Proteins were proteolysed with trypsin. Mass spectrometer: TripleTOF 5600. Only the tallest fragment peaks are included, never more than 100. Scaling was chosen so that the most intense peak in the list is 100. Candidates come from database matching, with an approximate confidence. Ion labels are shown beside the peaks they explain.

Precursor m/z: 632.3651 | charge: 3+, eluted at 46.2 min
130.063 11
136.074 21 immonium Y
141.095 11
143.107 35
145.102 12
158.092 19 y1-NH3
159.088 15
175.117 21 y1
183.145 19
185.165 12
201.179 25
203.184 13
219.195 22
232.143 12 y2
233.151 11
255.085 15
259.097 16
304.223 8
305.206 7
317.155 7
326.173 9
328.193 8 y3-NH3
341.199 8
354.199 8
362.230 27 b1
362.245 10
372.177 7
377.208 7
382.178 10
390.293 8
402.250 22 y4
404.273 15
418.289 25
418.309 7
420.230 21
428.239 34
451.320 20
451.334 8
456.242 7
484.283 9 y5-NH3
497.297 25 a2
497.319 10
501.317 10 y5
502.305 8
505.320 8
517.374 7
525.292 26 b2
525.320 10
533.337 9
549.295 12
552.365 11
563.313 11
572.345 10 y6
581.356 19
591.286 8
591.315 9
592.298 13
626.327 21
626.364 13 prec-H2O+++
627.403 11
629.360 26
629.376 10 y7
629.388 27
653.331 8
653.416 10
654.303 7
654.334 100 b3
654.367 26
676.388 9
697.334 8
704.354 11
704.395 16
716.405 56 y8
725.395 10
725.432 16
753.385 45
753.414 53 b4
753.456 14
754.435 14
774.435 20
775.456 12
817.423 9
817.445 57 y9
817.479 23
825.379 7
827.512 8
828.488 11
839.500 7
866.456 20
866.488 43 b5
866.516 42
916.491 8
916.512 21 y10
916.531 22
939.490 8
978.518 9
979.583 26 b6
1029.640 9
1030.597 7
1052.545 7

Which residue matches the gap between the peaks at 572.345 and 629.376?
The spacing comes out at 57.031. That corresponds to glycine (G), residue mass 57.021.

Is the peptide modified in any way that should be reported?
Yes, the peptide bears an iTRAQ 8-plex tag on the N-terminus.

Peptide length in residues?
Peptide length = 16 residues.

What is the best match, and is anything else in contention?
[iTRAQ8plex]-GYEVILVTSGAVGLGR (very high)

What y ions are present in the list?
y1, y2, y4, y5, y6, y7, y8, y9 and y10.